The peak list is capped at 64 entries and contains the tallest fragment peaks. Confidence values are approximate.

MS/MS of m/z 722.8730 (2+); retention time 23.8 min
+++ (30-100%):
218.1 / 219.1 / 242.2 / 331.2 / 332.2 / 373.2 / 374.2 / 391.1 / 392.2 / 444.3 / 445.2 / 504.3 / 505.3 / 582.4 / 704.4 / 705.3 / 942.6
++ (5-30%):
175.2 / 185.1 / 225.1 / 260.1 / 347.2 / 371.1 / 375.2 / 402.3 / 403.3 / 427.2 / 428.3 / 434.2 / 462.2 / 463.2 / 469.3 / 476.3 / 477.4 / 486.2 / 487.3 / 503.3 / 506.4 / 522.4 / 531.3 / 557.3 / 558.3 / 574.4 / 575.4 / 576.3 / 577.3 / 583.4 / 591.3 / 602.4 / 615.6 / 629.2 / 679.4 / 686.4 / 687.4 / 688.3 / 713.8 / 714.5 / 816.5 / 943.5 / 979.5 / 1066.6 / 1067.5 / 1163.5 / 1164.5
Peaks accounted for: {"175.2": "y1 +R", "444.3": "y4 +VAV", "531.3": "y5 +S", "602.4": "y6 +A", "942.6": "y9 +PKD", "522.4": "y10++ +T", "615.6": "y12++ +AD", "402.3": "b4", "503.3": "b5 +T", "486.2": "b5-NH3", "713.8": "parent-H2O++", "943.5": "y9 isotope"}
Match: TNADTPKDASVAVR
Confidence: 0.98
Runners-up: -
Mods: none
Chemical formula: C59H101N19O23
Precursor mass error: -0.2 ppm

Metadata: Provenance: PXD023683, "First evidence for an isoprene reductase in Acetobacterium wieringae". Conditions of this sample: organism: enrichment culture (Acetobacterium wieringae and Comamonas sp.); material: cells; medium: H2/bicarbonate minimal medium; treatment: isoprene; time: 10 days. Cleavage enzyme: trypsin. Fragmentation: HCD; instrument: Orbitrap Fusion Lumos. Fragment masses are of low resolution, good to about 0.5 m/z.